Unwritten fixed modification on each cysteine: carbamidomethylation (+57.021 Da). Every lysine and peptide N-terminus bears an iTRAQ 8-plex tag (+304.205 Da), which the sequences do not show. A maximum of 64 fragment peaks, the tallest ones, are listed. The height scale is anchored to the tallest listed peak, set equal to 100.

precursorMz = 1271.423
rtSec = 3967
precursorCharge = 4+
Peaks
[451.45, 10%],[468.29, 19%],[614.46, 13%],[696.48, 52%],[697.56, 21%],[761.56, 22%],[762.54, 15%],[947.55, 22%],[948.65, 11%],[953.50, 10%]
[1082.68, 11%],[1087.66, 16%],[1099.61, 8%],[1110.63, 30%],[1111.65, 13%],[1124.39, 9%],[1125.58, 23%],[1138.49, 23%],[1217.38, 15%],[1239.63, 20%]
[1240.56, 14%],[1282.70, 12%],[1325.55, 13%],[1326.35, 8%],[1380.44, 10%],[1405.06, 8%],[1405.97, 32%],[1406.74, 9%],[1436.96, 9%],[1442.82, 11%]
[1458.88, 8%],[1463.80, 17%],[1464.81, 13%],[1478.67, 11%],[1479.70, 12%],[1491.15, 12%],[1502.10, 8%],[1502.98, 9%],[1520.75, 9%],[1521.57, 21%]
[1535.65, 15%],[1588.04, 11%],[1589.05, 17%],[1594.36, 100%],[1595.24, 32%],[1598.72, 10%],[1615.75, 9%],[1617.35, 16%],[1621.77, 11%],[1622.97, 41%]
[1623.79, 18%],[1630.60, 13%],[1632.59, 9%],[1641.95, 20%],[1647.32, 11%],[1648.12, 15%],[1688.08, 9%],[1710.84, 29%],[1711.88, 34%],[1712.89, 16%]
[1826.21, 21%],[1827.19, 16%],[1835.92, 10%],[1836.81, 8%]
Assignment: YIDQEELNKTKPIWTRNPDDITQEEYGEFYK at M+3 (95%)
Modified residues: only the fixed ones
Formula: C202[13C]28H352N54[15N]4O70
Bonds covered: 12 of 30
Measured neutral mass: 5081.663 Da (M+3 peak)
Order not fixed by the main ion series: I2-D3, Q4-E5, L7-K11, P12-D20, I21-E24, G27-E28
Assigned peaks:
696.48: b3+
1711.88: y11+ 13C
1110.63: y6+
1710.84: y11+
1138.49: b11++
947.55: y5+
761.56: y3+
697.56: b3+ 13C
1239.63: y7+
468.29: b1+
1240.56: y7+ 13C
614.46: y2+
1111.65: y6+ 13C
1479.70: y9-NH3+
948.65: y5+ 13C
1478.67: y9-H2O+
1082.68: b6+
953.50: b5+
451.45: y1+

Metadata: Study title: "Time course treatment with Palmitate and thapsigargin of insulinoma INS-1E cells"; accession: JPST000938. The biological source of the sample is Rattus rattus. Sample conditions: material: INS-1E insulinoma cells; strain: INS-1E. Cleavage enzyme: trypsin. Acquisition: CID on LTQ Orbitrap Velos. Fragment masses are of low resolution, good to about 0.5 m/z.